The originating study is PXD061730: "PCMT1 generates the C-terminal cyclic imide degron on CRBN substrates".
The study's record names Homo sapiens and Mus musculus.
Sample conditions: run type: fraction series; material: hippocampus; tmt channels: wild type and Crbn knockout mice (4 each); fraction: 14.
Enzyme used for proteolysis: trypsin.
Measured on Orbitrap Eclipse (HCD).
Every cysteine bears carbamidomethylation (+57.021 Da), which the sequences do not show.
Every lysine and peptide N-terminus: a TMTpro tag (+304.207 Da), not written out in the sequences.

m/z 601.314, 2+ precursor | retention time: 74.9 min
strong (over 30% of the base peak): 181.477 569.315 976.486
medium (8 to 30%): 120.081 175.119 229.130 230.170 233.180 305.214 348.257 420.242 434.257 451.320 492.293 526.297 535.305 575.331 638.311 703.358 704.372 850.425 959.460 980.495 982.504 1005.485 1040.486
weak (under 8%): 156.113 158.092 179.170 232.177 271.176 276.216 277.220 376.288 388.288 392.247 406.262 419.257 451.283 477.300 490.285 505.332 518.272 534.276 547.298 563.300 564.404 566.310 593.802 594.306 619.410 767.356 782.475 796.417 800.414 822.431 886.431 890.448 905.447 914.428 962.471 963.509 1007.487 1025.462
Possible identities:
#1 EEM[Oxidation]GFLR, 0.90
Modified residues: oxidation on M3; Formula: C46[13C]7H85N11[15N]2O16S; Monoisotopic mass: 1200.6133 Da; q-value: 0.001; Observed mass: 1200.613 Da
Interpreted peaks:
  120.081 imm. F
  158.092 y1-NH3
  175.119 y1
  271.176 y2-NH3
  305.214 whole tag
  406.262 a1
  434.257 b1
  492.293 y4
  535.305 a2
  563.300 b2
  569.315 p-CH4SO²⁺
  575.331 y5-CH4SO
  703.358 b4-CH4SO
  704.372 y6-CH4SO
  767.356 b4
  850.425 b5-CH4SO
  886.431 a5
  914.428 b5
  963.509 b6-CH4SO